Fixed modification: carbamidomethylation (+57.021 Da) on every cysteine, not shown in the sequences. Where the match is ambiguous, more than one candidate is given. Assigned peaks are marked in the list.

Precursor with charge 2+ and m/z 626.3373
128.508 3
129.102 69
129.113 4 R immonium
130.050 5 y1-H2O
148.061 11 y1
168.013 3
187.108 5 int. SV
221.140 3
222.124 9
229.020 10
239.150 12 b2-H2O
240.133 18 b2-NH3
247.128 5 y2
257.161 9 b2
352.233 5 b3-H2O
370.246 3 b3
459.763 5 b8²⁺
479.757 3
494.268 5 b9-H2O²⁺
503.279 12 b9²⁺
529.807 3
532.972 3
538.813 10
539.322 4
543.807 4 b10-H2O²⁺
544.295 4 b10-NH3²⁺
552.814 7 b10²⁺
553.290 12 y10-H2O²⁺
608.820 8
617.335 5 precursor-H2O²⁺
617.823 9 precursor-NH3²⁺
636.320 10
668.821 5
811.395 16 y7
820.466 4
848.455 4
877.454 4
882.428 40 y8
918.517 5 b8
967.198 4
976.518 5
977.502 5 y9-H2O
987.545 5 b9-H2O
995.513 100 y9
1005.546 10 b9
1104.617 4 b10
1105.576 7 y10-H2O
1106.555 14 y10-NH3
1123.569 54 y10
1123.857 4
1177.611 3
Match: KQLASRYASVE (0.99)
Modified residues: none
Formula: C54H90N16O18
Monoisotopic mass: 1250.6619 Da
Precursor error: -1.5 ppm
Explained intensity: 70%
Backbone bonds with an ion: 7 of 10
Taxon: Homo sapiens
Observed mass: 1250.660 Da
Order not fixed by the main ion series: S5-A8

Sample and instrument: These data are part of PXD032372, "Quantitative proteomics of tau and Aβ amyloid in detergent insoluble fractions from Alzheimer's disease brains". The sample was obtained from Homo sapiens. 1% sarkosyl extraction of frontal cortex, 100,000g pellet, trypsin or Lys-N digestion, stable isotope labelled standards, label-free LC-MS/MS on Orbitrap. Sample details: material: frontal cortex; clinical group: Alzheimer's disease. Digestion enzyme: Lys-N. The measurements used Orbitrap Eclipse as the mass spectrometer and HCD for fragmentation.